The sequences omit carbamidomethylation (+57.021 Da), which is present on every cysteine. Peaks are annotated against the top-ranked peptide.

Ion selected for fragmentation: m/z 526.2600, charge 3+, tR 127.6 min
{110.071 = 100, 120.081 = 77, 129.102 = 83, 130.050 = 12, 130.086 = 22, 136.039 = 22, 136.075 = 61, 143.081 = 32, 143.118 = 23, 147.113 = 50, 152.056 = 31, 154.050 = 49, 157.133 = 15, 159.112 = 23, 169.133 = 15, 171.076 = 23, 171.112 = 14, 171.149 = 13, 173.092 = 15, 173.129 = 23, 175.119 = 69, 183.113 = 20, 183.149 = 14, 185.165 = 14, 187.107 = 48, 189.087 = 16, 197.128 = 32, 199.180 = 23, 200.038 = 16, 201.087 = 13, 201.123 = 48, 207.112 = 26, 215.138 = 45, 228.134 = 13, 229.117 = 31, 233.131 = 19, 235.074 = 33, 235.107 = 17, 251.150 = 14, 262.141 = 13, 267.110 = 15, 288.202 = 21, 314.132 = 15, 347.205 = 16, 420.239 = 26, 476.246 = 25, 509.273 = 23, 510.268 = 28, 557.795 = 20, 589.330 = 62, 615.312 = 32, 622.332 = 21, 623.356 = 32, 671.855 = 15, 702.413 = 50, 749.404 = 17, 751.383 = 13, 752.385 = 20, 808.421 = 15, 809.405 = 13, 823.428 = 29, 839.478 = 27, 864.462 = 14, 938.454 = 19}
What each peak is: y1 = 175.119, y3 = 347.205, y4 = 476.246, y5 = 589.330, y6 = 702.413, y7 = 839.478, y7++ = 420.239, y10++ = 557.795, y11++ = 615.312, y12++ = 671.855, b2 = 235.074, b2-CH4SO = 171.076, imm(H) = 110.071
Peptide: SM[+15.9949]LDSSTHLLETAR (high, 99%)
PTMs: oxidation on M2
Formula: C64H109N19O25S
Theoretical neutral mass: 1575.7563 Da
Error: +1.2 ppm
Bond coverage: 9 of 13
Organism: Danio rerio
Neutral mass: 1575.758 Da

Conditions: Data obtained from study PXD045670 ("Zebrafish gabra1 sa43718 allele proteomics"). The sample is from Danio rerio. Sample conditions: material: whole brain homogenate. The digesting enzyme was trypsin. The experiment used Q Exactive as its mass spectrometer.